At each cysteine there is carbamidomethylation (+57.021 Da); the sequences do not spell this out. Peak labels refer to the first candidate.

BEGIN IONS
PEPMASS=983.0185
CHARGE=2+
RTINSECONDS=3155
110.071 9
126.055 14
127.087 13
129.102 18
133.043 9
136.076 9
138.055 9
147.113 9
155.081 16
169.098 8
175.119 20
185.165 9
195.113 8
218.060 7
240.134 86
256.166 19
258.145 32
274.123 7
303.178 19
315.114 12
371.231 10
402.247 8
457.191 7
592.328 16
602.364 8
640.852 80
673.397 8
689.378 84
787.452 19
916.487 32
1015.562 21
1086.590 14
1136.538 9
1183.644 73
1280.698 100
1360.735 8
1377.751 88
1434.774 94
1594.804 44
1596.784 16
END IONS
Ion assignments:
y1 +R: 175.119
y3 +GA: 303.178
y4 +V: 402.247
y6 +SL: 602.364
y7 +A: 673.397
y9 +EN: 916.487
y10 +V: 1015.562
y11 +A: 1086.590
y12 +P: 1183.644
y12++: 592.328
y13 +P: 1280.698
y13++: 640.852
y14 +P: 1377.751
y14++: 689.378
y15 +G: 1434.774
y16 +C: 1594.804
b3 +GTV: 258.145
b4 +L: 371.231
y14-NH3: 1360.735
b3-H2O: 240.134
internal GP-CO: 127.087
internal GP: 155.081
internal PA: 169.098
internal PP: 195.113
internal CG: 218.060
internal LC: 274.123
internal CGP: 315.114
imm(C(cam)): 133.043
Putative IDs: {"GTVLCGPPPAVENASLVGAR": "99%"}
Theoretical neutral mass: 1964.0149 Da
Precursor mass error: +3.8 ppm
Bond coverage: 14 of 19
Protein: Neurocan (NCAN, G1U0U6)
Protein positions: 1067-1086
Taxon: Oryctolagus cuniculus

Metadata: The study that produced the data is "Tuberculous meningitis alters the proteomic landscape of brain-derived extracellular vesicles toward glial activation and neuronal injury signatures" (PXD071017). The sample was sourced from Oryctolagus cuniculus. Proteins were subjected to digestion with trypsin. Instrument | Orbitrap Exploris 240.